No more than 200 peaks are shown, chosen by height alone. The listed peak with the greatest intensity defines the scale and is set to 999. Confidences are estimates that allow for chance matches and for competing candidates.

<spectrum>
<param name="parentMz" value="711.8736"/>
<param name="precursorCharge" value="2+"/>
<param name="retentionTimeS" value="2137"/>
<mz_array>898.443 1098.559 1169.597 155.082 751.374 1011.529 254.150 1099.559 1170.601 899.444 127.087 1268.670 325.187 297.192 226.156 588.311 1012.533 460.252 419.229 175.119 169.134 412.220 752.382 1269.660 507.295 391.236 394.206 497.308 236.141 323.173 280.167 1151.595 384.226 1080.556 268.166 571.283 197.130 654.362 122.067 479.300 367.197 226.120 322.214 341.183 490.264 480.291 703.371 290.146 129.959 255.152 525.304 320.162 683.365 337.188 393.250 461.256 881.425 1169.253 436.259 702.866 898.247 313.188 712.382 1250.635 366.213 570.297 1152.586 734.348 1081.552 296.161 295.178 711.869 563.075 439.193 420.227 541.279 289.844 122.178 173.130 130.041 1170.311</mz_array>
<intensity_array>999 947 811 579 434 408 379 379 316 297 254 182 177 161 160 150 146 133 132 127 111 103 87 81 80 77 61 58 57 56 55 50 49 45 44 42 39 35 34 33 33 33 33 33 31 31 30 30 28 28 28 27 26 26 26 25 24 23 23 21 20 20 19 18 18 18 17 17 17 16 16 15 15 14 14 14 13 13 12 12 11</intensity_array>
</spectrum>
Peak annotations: 127.087: a2 | 155.082: b2 | 169.134: int. PV-CO | 175.119: y1 | 197.130: int. PV | 226.156: a3 | 236.141: b3-H2O | 254.150: b3 | 255.152: b3 isotope | 268.166: int. PVA | 290.146: y2 | 297.192: a4 | 325.187: b4 | 384.226: a5 | 394.206: b5-H2O | 412.220: b5 | 419.229: int. ASIF | 460.252: y4 | 461.256: y4 isotope | 497.308: a6 | 507.295: b6-H2O | 525.304: b6 | 570.297: y5-H2O | 571.283: y5-NH3 | 588.311: y5 | 654.362: b7-H2O | 683.365: y12^2 | 702.866: parent-H2O^2 | 703.371: parent-H2O^2 isotope | 711.869: parent^2 | 734.348: y6-NH3 | 751.374: y6 | 752.382: y6 isotope | 898.443: y7 | 899.444: y7 isotope | 1011.529: y8 | 1012.533: y8 isotope | 1080.556: y9-H2O | 1081.552: y9-H2O isotope | 1098.559: y9 | 1099.559: y9 isotope | 1151.595: y10-H2O | 1169.597: y10 | 1170.601: y10 isotope | 1268.670: y11
Matches:
#1 GPVASIFYQGLDR: very high, 99%
PTMs: none | Chemical formula: C65H99N17O19 | Theoretical neutral mass: 1421.7303 Da | Intensity explained: 90% | Backbone bonds with an ion: 11 of 12 | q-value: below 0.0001 | Protein match: MotA/TolQ/ExbB proton channel (Celly_1826, F0RC15) | Protein positions: 111-123 | Measured neutral mass: 1421.733 Da | Residues the ladder does not order: G10-L11

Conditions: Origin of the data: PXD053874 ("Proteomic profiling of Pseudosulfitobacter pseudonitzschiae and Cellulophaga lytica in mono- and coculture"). Species listed for the study: Cellulophaga lytica and Pseudosulfitobacter pseudonitzschiae. The protease used was trypsin. MS instrument: Orbitrap Exploris 480 | fragmentation: HCD.